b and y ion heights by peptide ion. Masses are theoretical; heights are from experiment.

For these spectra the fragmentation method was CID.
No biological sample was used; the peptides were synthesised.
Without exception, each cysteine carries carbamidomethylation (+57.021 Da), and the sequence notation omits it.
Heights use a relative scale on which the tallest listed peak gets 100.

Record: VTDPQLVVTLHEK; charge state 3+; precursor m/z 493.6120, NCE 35
[
147.113=1 (y1)
201.123=6 (b2)
207.111=1 (y3(2+))
263.653=1 (y4(2+))
276.155=1 (y2)
314.177=1 (y5(2+))
316.150=1 (b3)
363.711=2 (y6(2+))
413.203=2 (b4)
413.214=2 (y3)
413.245=2 (y7(2+))
469.787=1 (y8(2+))
526.298=1 (y4)
533.816=1 (y9(2+))
541.262=1 (b5)
582.343=27 (y10(2+))
602.340=1 (b11(2+))
627.346=3 (y5)
639.856=100 (y11(2+))
654.346=3 (b6)
666.862=1 (b12(2+))
690.380=53 (y12(2+))
726.414=5 (y6)
753.414=2 (b7)
825.483=2 (y7)
852.483=1 (b8)
938.567=1 (y8)
953.530=1 (b9)
1066.614=1 (b10)
1066.625=1 (y9)
1163.678=1 (y10)
1278.705=1 (y11)
]

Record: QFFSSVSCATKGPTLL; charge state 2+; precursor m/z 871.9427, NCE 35
[
245.186=1 (y2)
276.134=4 (b2)
346.234=1 (y3)
423.203=16 (b3)
443.286=13 (y4)
500.308=48 (y5)
510.235=6 (b4)
524.279=1 (y10(2+))
597.267=5 (b5)
617.329=2 (y12(2+))
622.292=2 (b11(2+))
628.403=55 (y6)
696.335=25 (b6)
699.330=18 (b13(2+))
729.451=34 (y7)
734.379=16 (y14(2+))
749.853=27 (b14(2+))
783.367=31 (b7)
800.488=26 (y8)
943.398=12 (b8)
960.518=30 (y9)
1014.435=16 (b9)
1047.550=100 (y10)
1115.483=32 (b10)
1146.619=16 (y11)
1233.651=18 (y12)
1243.578=69 (b11)
1300.599=19 (b12)
1320.683=20 (y13)
1467.751=17 (y14)
1498.699=6 (b14)
1614.820=1 (y15)
]

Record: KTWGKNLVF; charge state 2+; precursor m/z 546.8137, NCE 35
[
166.086=7 (y1)
230.150=9 (b2)
237.129=2 (b4(2+))
265.155=8 (y2)
301.176=1 (b5(2+))
339.203=1 (y6(2+))
358.198=2 (b6(2+))
378.239=1 (y3)
414.740=6 (b7(2+))
416.229=11 (b3)
432.242=1 (y7(2+))
464.274=100 (b8(2+))
473.251=12 (b4)
482.766=2 (y8(2+))
492.282=2 (y4)
601.346=12 (b5)
620.377=2 (y5)
677.398=8 (y6)
715.389=3 (b6)
828.473=15 (b7)
863.477=20 (y7)
927.541=13 (b8)
964.525=28 (y8)
]

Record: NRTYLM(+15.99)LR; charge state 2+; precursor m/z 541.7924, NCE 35
[
175.119=44 (y1)
268.135=1 (b4(2+))
271.151=68 (b2)
288.203=31 (y2)
356.197=1 (y5(2+))
372.199=14 (b3)
398.195=13 (b6(2+))
435.238=14 (y3)
454.737=6 (b7(2+))
484.771=33 (y7(2+))
535.262=33 (b4)
548.323=16 (y4)
648.346=71 (b5)
711.386=51 (y5)
795.382=86 (b6)
812.433=100 (y6)
908.466=84 (b7)
]

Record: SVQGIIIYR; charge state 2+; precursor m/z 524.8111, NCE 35
[
175.119=6 (y1)
187.108=9 (b2)
315.166=12 (b3)
338.182=23 (y2)
339.221=4 (y5(2+))
372.188=5 (b4)
431.761=100 (y7(2+))
451.266=25 (y3)
481.295=5 (y8(2+))
485.272=24 (b5)
564.350=54 (y4)
598.356=11 (b6)
677.434=8 (y5)
711.440=8 (b7)
734.456=42 (y6)
862.515=29 (y7)
874.503=4 (b8)
961.583=1 (y8)
]

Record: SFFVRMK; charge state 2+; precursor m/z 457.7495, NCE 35
[
147.113=2 (y1)
235.108=21 (b2)
267.165=1 (y4(2+))
278.153=2 (y2)
319.176=1 (b5(2+))
340.699=45 (y5(2+))
382.176=9 (b3)
384.697=1 (b6(2+))
414.233=16 (y6(2+))
434.254=15 (y3)
481.245=1 (b4)
533.323=33 (y4)
637.346=5 (b5)
680.391=100 (y5)
768.386=8 (b6)
827.460=1 (y6)
]